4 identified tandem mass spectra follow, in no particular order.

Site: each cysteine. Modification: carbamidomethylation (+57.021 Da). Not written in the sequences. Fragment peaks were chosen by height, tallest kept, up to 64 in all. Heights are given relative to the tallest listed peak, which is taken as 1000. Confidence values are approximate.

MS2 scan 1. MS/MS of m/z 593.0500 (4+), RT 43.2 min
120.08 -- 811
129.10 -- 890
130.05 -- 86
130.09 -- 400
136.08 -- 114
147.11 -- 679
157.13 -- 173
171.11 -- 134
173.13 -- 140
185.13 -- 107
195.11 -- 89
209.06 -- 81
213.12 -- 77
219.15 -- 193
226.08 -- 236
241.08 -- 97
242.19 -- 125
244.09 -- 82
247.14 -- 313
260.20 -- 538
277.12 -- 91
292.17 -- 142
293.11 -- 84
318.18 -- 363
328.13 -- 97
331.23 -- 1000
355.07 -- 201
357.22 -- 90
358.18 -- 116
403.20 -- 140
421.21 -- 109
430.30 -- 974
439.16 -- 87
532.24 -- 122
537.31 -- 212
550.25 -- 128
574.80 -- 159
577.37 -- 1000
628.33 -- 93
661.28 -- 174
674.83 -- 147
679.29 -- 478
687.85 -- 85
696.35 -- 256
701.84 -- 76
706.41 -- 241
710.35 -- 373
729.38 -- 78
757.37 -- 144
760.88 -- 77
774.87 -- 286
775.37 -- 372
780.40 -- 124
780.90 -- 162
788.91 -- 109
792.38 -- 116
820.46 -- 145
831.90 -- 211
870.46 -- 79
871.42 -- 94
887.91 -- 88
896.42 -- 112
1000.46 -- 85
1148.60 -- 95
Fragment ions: [(147.11, "y(1) +K"), (260.20, "y(2) +L"), (331.23, "y(3) +A"), (430.30, "y(4) +V"), (577.37, "y(5) +F"), (706.41, "y(6) +E"), (820.46, "y(7) +N"), (775.37, "b(13)++"), (129.10, "y(1)-H2O"), (130.09, "y(1)-NH3"), (242.19, "y(2)-H2O"), (157.13, "internal AL-CO"), (171.11, "internal VA"), (185.13, "internal AL"), (219.15, "internal FV-CO"), (226.08, "internal EN-H2O"), (244.09, "internal EN"), (247.14, "internal FV"), (277.12, "internal EF"), (293.11, "internal YE"), (318.18, "internal FVA"), (357.22, "internal SLR"), (120.08, "F immonium"), (136.08, "Y immonium")]
Hits:
#1 [+43.0058]-KYEEEVSLRATAENEFVALK - very likely

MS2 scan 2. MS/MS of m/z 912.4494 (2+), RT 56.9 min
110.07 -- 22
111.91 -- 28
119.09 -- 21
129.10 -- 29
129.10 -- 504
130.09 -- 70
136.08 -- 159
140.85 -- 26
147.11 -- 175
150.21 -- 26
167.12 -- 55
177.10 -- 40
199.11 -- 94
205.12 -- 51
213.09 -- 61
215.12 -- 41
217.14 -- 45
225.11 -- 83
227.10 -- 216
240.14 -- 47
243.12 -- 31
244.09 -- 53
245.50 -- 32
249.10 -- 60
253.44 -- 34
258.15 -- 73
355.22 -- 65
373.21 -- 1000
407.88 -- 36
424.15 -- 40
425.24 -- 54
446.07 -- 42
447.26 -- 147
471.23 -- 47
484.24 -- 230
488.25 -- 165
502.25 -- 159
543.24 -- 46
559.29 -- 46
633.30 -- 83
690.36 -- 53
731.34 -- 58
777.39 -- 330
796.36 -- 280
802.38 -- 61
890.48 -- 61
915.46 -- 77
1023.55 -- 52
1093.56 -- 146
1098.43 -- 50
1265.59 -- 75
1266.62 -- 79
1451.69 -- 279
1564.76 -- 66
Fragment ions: [(147.11, "y(1) +K"), (373.21, "y(3) +PE"), (502.25, "y(4) +E"), (633.30, "y(5) +M"), (796.36, "y(6) +Y"), (1093.56, "y(9) +ALI"), (1265.59, "y(11) +GD"), (1564.76, "y(14) +IDA"), (488.25, "b(4)"), (559.29, "b(5) +A"), (731.34, "b(7) +GD"), (802.38, "b(8) +A"), (915.46, "b(9) +L"), (1451.69, "b(13)"), (129.10, "y(1)-H2O"), (130.09, "y(1)-NH3"), (258.15, "y(2)-H2O"), (484.24, "y(4)-H2O"), (243.12, "b(2)-NH3"), (355.22, "b(3)-H2O"), (471.23, "b(4)-NH3"), (199.11, "internal EP-CO"), (227.10, "internal EP"), (244.09, "internal DAG"), (424.15, "internal YME"), (136.08, "Y immonium")]
Hits:
#1 KMIDAGDALIYMEPEK - near certain
Protein: Leucine--tRNA ligase, cytoplasmic (LARS1, Q9P2J5)
Location: 497-512
Species: Homo sapiens

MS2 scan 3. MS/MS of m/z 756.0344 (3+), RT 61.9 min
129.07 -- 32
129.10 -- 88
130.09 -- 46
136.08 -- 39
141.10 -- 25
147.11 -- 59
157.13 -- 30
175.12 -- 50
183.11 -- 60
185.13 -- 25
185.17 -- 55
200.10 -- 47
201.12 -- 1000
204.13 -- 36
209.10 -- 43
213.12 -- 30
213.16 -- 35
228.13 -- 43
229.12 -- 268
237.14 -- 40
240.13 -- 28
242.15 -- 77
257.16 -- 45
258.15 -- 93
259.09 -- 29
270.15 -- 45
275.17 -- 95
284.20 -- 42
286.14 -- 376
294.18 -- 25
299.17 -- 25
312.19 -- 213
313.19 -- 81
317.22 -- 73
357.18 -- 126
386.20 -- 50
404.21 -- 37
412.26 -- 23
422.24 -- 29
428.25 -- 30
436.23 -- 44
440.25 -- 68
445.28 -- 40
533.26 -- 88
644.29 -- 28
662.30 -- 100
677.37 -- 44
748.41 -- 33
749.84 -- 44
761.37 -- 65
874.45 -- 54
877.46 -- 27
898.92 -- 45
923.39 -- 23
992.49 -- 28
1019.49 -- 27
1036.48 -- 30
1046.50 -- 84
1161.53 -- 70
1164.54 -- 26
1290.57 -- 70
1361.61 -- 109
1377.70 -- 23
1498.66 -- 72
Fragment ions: [(147.11, "y(1) +K"), (275.17, "y(2) +Q"), (404.21, "y(3) +E"), (533.26, "y(4) +E"), (662.30, "y(5) +E"), (761.37, "y(6) +V"), (874.45, "y(7) +I"), (1046.50, "y(9) +GD"), (1161.53, "y(10) +N[+0.9840]"), (1290.57, "y(11) +E"), (1361.61, "y(12) +A"), (1498.66, "y(13) +H"), (749.84, "y(13)++"), (898.92, "y(16)++ +AQV"), (1019.49, "y(19)++ +GAL"), (229.12, "b(2) +DL"), (286.14, "b(3) +G"), (357.18, "b(4) +A"), (129.10, "y(1)-H2O"), (130.09, "y(1)-NH3"), (257.16, "y(2)-H2O"), (386.20, "y(3)-H2O"), (644.29, "y(5)-H2O"), (201.12, "a(2)"), (258.15, "a(3)"), (129.07, "internal GA"), (157.13, "internal AL-CO"), (185.13, "internal AL"), (185.17, "internal IV-CO"), (200.10, "internal AQ"), (209.10, "internal HA"), (213.16, "internal IV"), (228.13, "internal QV"), (237.14, "internal VH"), (242.15, "internal LGA"), (259.09, "internal EE"), (299.17, "internal AQV"), (313.19, "internal LAQ"), (412.26, "internal LAQV"), (436.23, "internal AQVH")]
Hits:
#1 DLGALAQVHAEN[+0.9840]GDIVEEEQK - near certain
Protein: Dihydropyrimidinase-related protein 4 (DPYSL4, O14531)
Location: 190-210
Species: Homo sapiens

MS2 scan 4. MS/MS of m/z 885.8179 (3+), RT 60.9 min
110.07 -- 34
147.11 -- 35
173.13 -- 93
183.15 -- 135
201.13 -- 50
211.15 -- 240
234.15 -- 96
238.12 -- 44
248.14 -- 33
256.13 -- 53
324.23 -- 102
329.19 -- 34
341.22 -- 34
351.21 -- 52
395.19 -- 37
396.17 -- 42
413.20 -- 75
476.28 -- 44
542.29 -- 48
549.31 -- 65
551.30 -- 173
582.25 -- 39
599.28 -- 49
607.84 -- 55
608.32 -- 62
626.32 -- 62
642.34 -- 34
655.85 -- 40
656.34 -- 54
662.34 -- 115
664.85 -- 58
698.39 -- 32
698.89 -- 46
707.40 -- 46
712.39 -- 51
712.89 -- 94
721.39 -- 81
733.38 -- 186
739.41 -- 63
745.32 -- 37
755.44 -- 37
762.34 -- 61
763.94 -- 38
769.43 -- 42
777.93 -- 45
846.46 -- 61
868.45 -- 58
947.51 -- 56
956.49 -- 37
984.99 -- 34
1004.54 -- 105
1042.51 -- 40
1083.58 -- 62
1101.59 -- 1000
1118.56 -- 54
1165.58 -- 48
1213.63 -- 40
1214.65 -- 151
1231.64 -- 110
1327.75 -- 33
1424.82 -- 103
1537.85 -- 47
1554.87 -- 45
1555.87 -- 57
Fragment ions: [(147.11, "y(1) +K"), (234.15, "y(2) +S"), (476.28, "y(4) +IE"), (662.34, "y(6) +GE"), (733.38, "y(7) +A"), (846.46, "y(8) +I"), (947.51, "y(9) +T"), (1004.54, "y(10) +G"), (1101.59, "y(11) +P"), (551.30, "y(11)++"), (607.84, "y(12)++ +L"), (1327.75, "y(13) +L"), (1424.82, "y(14) +P"), (413.20, "b(3) +QFH"), (599.28, "b(4) +W"), (762.34, "b(5) +Y"), (1118.56, "b(8) +KDL"), (1231.64, "b(9) +L"), (664.85, "b(10)++ +P"), (721.39, "b(11)++ +L"), (1554.87, "b(12) +L"), (777.93, "b(12)++"), (1083.58, "y(11)-H2O"), (542.29, "y(11)-H2O++"), (395.19, "b(3)-H2O"), (396.17, "b(3)-NH3"), (582.25, "b(4)-NH3"), (745.32, "b(5)-NH3"), (1213.63, "b(9)-H2O"), (655.85, "b(10)-H2O++"), (656.34, "b(10)-NH3++"), (712.39, "b(11)-H2O++"), (1537.85, "b(12)-NH3"), (769.43, "b(12)-NH3++"), (248.14, "a(2)"), (183.15, "internal LP-CO"), (211.15, "internal LP"), (238.12, "internal PGT-H2O"), (256.13, "internal PGT"), (324.23, "internal LLP"), (110.07, "H immonium"), (1555.87, "b(12) isotope")]
Hits:
#1 QFHWYKDLLPLLPGTIAGEIESK - near certain
Protein: Integrin beta-8 (ITGB8, P26012)
Location: 347-369
Species: Homo sapiens

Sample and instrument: The sample under study is from Homo sapiens. Cleavage enzyme: trypsin. Fragmentation method: HCD.